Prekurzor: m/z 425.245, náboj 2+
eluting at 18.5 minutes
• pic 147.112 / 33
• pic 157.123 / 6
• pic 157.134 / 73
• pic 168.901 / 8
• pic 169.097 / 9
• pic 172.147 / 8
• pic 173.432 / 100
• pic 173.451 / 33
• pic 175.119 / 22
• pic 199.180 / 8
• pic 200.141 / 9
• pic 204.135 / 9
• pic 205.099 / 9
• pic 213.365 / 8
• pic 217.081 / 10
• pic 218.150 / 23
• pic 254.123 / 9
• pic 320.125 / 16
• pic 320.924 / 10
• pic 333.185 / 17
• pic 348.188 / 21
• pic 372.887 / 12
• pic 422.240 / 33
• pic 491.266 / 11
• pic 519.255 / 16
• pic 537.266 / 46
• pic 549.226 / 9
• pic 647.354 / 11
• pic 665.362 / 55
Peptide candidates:
#1 AIKDGFAK - 98%
Mods: none | Monoisotopic mass: 848.4756 Da | Explained intensity: 57% | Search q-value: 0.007 | From protein: DNA topoisomerase 3 (topB2, Q185E5) | Location: 139-146 | Observed mass: 848.475 Da | Stretches of unproven order: A1-I2, G5-F6
Labelled peaks:
mz,ion
147.112,y1
218.150,y2
422.240,y4
537.266,y5
665.362,y6
333.185,y6^2
200.141,y2-H2O
348.188,y3-NH3
519.255,y5-H2O
647.354,y6-H2O
157.134,a2
205.099,int GF
320.125,int DGF

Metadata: Organism of origin: Clostridioides difficile 630. Sample details: strain: 630; material: cell lysate; extract: RNA-bait pull-down eluate (streptavidin beads). Digestion of the proteins employed trypsin. Fragmentation: HCD; instrument: Orbitrap Fusion.